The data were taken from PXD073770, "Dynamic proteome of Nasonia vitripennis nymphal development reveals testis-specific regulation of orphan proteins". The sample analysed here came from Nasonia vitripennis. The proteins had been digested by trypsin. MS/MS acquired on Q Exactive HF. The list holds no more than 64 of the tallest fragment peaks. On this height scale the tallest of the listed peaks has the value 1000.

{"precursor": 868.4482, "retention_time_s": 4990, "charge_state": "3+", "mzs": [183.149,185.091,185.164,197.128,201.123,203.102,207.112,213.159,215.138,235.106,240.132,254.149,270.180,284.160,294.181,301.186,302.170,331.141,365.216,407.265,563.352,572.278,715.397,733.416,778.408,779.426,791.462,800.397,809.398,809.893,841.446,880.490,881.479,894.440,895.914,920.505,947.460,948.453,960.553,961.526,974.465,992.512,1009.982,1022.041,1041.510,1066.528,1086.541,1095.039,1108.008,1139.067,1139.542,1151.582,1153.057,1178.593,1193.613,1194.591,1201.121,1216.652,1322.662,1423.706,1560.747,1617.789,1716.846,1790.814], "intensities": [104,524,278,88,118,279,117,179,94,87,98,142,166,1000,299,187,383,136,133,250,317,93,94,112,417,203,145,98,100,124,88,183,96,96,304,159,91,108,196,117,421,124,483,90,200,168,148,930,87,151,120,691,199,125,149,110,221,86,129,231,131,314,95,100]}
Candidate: TTVLGLAC[+57.0215]AVGHTEC[+57.0215]LEEVGVIFK
Chance of being right: 99%
Formula: C114H187N29O36S2
Precursor error: +3.6 ppm
Explained intensity: 64%
Backbone bonds with an ion: 17 of 23
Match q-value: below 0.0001
Neutral mass: 2602.323 Da
Explained peaks:
ion	m/z
y2	294.18
y3	407.27
y5	563.35
y7	791.46
y8	920.51
y10	1193.61
y11	1322.66
y12	1423.71
y14	1617.79
y14²⁺	809.40
y15	1716.85
y16²⁺	894.44
y17²⁺	974.47
y18²⁺	1009.98
y19²⁺	1066.53
y20²⁺	1095.04
y21²⁺	1151.58
y22²⁺	1201.12
b2	203.10
b3	302.17
y14-H2O²⁺	800.40
b2-H2O	185.09
b3-H2O	284.16
int VL-CO	185.16
int TV	201.12
int VL	213.16
int VLG	270.18
int C[+57.0215]AV	331.14
y14²⁺ M+1	809.89